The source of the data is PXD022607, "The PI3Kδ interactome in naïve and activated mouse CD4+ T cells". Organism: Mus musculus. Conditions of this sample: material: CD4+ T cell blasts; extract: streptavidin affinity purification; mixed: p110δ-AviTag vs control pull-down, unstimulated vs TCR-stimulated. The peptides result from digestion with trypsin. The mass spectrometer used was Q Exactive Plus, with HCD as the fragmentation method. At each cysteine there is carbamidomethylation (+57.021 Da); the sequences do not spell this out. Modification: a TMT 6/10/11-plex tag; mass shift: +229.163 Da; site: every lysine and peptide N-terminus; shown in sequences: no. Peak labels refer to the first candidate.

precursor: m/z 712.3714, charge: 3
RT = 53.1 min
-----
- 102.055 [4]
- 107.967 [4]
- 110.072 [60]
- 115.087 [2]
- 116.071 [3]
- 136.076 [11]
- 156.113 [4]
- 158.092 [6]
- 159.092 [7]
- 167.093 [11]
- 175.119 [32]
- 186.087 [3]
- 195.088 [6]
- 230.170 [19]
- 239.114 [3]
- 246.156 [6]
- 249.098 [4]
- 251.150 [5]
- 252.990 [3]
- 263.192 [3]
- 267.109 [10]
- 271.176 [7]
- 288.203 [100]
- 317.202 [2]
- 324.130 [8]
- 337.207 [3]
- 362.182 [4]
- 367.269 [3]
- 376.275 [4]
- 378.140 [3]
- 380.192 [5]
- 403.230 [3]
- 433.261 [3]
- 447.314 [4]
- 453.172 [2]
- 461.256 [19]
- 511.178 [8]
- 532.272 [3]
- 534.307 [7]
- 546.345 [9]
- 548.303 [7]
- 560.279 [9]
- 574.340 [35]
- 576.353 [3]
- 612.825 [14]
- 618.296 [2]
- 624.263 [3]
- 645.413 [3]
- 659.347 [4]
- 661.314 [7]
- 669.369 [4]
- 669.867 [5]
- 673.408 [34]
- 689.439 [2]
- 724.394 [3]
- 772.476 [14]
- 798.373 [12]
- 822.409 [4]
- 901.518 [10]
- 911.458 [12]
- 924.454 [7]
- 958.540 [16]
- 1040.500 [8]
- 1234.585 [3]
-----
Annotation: y1 at 175.12, y2 at 288.20, y3 at 403.23, y4 at 532.27, y5 at 661.31, y6 at 798.37, y7 at 911.46, y8 at 1040.50, y10 at 1234.59, b1 at 317.20, b3 at 461.26, b4 at 574.34, b5 at 673.41, b6 at 772.48, b7 at 901.52, b8 at 958.54, b9^2 at 548.30, b10^2 at 612.83, b11^2 at 669.37, b15^2 at 924.45, y1-17 at 158.09, y2-17 at 271.18, a3 at 433.26, a4 at 546.35, a5 at 645.41, GH-28 internal at 167.09, GH internal at 195.09, HE-28 internal at 239.11, HE-18 internal at 249.10, LH internal at 251.15, HE internal at 267.11, EGH internal at 324.13, HEL-18 internal at 362.18, HEL internal at 380.19, EGHE internal at 453.17, HEED internal at 511.18, immonium E at 102.06, immonium H at 110.07, intact tag at 230.17, b11^2+i at 669.87
Peptide: SGSIVVEGHELHEEDIR
Estimated confidence: highly likely
Modifications: only the fixed ones
Calculated monoisotopic mass: 2134.0858 Da
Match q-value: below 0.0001
Protein match: Isoleucine--tRNA ligase, cytoplasmic (Iars1, Q8BU30)
Order not fixed by the main ion series: G2-S3